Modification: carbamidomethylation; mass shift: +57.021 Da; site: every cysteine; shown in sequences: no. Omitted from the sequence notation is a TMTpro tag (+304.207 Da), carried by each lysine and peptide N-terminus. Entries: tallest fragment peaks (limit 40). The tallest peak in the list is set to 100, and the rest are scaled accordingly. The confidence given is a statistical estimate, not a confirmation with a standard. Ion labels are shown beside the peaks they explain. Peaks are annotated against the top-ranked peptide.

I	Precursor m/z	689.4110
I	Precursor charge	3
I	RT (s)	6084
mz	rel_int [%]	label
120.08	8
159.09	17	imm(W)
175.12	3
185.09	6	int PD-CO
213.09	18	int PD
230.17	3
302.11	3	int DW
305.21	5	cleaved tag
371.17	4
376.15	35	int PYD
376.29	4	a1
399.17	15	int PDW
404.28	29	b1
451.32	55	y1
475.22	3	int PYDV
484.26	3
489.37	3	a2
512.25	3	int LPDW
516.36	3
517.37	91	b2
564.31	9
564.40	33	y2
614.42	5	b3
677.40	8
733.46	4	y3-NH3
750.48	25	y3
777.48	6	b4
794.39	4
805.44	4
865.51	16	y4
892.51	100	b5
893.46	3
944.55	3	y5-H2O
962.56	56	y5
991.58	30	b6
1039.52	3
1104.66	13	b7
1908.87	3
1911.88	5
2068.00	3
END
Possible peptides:
1. VIPYDVLPDWLK, 99%
Mods: only the fixed ones | Formula: C88[13C]14H158N16[15N]4O24 | Calculated mass: 2065.2109 Da | Mass error: +0.1 ppm | Share of listed intensity explained: 90% | Bonds covered: 11 of 11 | Species: Rattus norvegicus | Measured neutral mass: 2065.211 Da | Order taken from the database: none

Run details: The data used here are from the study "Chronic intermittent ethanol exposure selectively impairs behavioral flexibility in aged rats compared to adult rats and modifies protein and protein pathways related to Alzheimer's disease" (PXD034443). Source species: Rattus norvegicus. Experimental condition: material: hippocampus; time: aged (70 weeks old at start); tmt mix: ethanol gavage and water gavage rats; fraction: 13. Proteins were proteolysed with trypsin. Instrument: Q Exactive HF.